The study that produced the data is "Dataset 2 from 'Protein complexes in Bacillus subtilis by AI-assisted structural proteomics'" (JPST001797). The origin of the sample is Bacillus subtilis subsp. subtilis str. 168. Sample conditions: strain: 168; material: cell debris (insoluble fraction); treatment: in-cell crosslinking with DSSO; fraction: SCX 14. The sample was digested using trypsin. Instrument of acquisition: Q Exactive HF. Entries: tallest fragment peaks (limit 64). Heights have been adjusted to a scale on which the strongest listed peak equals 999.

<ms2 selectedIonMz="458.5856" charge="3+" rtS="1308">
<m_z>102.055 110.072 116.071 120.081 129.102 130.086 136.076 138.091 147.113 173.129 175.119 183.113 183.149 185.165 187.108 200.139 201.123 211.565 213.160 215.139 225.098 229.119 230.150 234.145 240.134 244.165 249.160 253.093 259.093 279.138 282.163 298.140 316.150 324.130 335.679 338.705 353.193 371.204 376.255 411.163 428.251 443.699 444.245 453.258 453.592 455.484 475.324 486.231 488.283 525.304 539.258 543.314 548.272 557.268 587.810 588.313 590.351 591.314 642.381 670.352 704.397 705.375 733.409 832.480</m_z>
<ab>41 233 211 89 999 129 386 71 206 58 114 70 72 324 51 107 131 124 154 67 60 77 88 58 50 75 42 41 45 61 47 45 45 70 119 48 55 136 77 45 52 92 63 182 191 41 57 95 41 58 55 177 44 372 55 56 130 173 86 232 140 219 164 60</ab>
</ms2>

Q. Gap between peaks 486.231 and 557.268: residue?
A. For a gap of 71.037, the match is alanine (A), with residue mass 71.037.

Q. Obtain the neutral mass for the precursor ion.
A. The value is 1372.735 Da, the product of (m/z − 1.00728) and 3.

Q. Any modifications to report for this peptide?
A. None to report.

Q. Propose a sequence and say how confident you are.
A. AKEVYLLADHSK
Assignment confidence: 0.99

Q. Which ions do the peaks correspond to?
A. y1 +K = 147.113, y2 +S = 234.145, y3 +H = 371.204, y4 +D = 486.231, y5 +A = 557.268, y5++ = 279.138, y6 +L = 670.352, y6++ = 335.679, y10++ = 587.810, b2 +AK = 200.139, b4 +EV = 428.251, b5 +Y = 591.314, b6 +L = 704.397, y1-H2O = 129.102, y1-NH3 = 130.086, y3-H2O = 353.193, y5-H2O = 539.258, b2-NH3 = 183.113, ADH internal = 324.130, ADHS internal = 411.163, imm(E) = 102.055, imm(H) = 110.072, imm(Y) = 136.076, y10++ isotope = 588.313

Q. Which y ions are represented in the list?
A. y1, y2, y3, y4, y5, y6 and y10.

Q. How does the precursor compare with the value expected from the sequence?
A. The m/z calculates to 458.5856, so the error is -0.1 ppm.